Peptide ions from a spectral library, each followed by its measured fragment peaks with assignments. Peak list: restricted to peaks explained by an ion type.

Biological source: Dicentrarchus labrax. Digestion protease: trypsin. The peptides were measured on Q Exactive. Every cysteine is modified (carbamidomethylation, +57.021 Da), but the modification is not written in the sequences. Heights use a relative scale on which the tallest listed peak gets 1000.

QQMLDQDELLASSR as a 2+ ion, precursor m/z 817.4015
* [175.119,423] (y1)
* [239.114,330] (b2-H2O)
* [240.098,914] (b2-NH3)
* [257.124,447] (b2)
* [262.151,235] (y2)
* [349.183,400] (y3)
* [370.154,259] (b3-H2O)
* [371.138,692] (b3-NH3)
* [388.165,311] (b3)
* [420.219,537] (y4)
* [533.303,574] (y5)
* [598.264,285] (b5-H2O)
* [646.386,240] (y6)
* [775.428,368] (y7)
* [808.389,918] (precursor-H2O++)
* [890.458,569] (y8)
* [1018.519,652] (y9)
* [1133.545,1000] (y10)
* [1246.630,428] (y11)
* [1247.628,439] (y11 13C)
Chance of being right: 90%

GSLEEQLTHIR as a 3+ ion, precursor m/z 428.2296
* [101.072,256] (imm. Q)
* [102.056,326] (imm. E)
* [110.072,394] (imm. H)
* [117.066,318] (a2)
* [145.061,315] (b2)
* [175.119,917] (y1)
* [240.135,245] (b3-H2O)
* [288.203,369] (y2)
* [425.262,694] (y3)
* [504.269,302] (y8-H2O++)
* [526.311,1000] (y4)
* [639.394,688] (y5)
* [767.454,394] (y6)
* [896.496,209] (y7)
Chance of being right: 99%

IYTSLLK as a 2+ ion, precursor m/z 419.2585
* [84.082,43] (imm. K-NH3)
* [86.098,1000] (imm. L/I)
* [129.103,76] (y1-H2O)
* [130.087,28] (y1-NH3)
* [136.077,251] (imm. Y)
* [147.114,83] (y1)
* [201.125,22] (internal-SL)
* [249.161,201] (a2)
* [260.198,91] (y2)
* [277.156,20] (b2)
* [284.162,62] (internal-TSL-H2O)
* [302.173,61] (internal-TSL)
* [460.316,26] (y4)
* [561.363,110] (y5)
* [724.429,53] (y6)
Chance of being right: 99%

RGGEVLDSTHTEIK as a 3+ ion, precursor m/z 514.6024
* [110.072,546] (imm. H)
* [129.103,513] (y1-H2O)
* [130.087,306] (y1-NH3)
* [147.113,488] (y1)
* [229.119,117] (internal-EV)
* [239.114,120] (internal-TH)
* [260.197,375] (y2)
* [314.177,155] (y5++)
* [400.195,741] (b4)
* [471.269,396] (a5)
* [490.288,243] (y4)
* [499.263,1000] (b5)
* [526.758,157] (b10++)
* [584.352,176] (a6)
* [612.348,118] (b6)
* [627.346,265] (y5)
* [632.798,112] (b12-H2O++)
* [727.377,605] (b7)
* [814.407,95] (b8)
* [815.427,174] (y7)
* [915.453,178] (b9)
* [930.451,235] (y8)
Chance of being right: 99%

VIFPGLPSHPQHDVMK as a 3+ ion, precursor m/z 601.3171
* [127.086,63] (internal-PG-CO)
* [129.102,253] (y1-H2O)
* [130.087,182] (y1-NH3)
* [147.113,264] (y1)
* [155.082,299] (internal-PG)
* [185.165,1000] (a2)
* [213.160,613] (b2)
* [217.134,82] (internal-FP-CO)
* [245.128,62] (internal-FP)
* [253.093,60] (internal-HD)
* [268.165,180] (internal-PGL)
* [278.153,161] (y2)
* [302.150,140] (internal-FPG)
* [377.222,99] (y3)
* [415.234,54] (internal-IFPG)
* [427.715,59] (y7++)
* [478.205,103] (internal-PQHD)
* [577.273,73] (internal-PQHDV)
* [588.286,233] (y10++)
* [589.307,81] (internal-PGLPSH)
* [629.309,56] (y5)
* [673.337,103] (y12++)
* [721.863,203] (y13++)
* [795.399,70] (y14++)
* [854.419,464] (y7)
* [1078.510,59] (y9)
* [1175.562,307] (y10)
Chance of being right: 99%